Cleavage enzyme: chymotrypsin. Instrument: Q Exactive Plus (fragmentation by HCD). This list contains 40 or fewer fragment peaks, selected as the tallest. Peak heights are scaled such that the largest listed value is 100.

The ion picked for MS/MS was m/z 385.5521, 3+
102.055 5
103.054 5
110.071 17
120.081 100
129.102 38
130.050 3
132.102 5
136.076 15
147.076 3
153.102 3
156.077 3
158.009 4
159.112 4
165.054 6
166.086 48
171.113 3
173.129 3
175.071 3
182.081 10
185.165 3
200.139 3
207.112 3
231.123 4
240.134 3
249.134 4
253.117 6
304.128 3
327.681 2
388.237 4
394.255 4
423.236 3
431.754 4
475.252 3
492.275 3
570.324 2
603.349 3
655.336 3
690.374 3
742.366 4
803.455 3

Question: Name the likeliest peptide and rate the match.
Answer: KASTSKIVSSF
ID confidence: high

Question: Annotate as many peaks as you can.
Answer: 120.081 = imm(F); 147.076 = internal SS-CO; 166.086 = y1; 175.071 = internal SS; 200.139 = b2; 253.117 = y2; 475.252 = b5; 603.349 = b6